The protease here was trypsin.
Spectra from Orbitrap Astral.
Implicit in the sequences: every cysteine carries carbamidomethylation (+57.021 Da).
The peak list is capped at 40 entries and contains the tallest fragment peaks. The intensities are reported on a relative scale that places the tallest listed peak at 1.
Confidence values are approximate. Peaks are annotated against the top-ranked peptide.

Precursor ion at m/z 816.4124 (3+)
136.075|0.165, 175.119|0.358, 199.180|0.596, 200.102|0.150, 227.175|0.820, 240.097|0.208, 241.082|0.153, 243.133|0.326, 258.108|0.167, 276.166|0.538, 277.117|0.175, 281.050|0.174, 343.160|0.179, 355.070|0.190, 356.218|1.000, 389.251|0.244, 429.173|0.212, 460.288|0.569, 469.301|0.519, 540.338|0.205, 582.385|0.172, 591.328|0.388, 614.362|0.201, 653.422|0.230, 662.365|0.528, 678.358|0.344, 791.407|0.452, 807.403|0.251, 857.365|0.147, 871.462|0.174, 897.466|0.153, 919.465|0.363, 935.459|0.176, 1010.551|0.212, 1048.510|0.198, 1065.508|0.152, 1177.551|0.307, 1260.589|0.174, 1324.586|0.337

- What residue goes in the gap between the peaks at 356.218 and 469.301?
  They sit 113.083 apart, and that matches leucine or isoleucine (L/I) (residue mass 113.084).

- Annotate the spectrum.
  y1 +R (175.119), y2 +T (276.166), y3 +L (389.251), y4 +A (460.288), y5 +M (591.328), y6 +A (662.365), y7 +E (791.407), y8 +Q (919.465), y9 +E (1048.510), y10 +E (1177.551), y11 +M[Oxidation] (1324.586), b2 +IL (227.175), b3 +E (356.218), b4 +L (469.301), b5 +L (582.385), b6 +A (653.422), b9 +QND (1010.551), y11-CH4SO (1260.589), a2 (199.180), internal AQ (200.102), internal EQ-H2O (240.097), internal LE (243.133), internal EQ (258.108), internal NDI (343.160), internal AQND (429.173)

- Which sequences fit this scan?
  ILELLAQNDIM[Oxidation]EEQEAMALTR
Est. probability: 99%
Alternatives: -

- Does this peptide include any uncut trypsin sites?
  No missed cleavages.

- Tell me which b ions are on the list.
  b2, b3, b4, b5, b6 and b9.

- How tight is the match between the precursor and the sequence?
  The m/z calculates to 816.4101, so the error is +2.9 ppm.

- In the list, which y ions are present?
  y1, y2, y3, y4, y5, y6, y7, y8, y9, y10 and y11.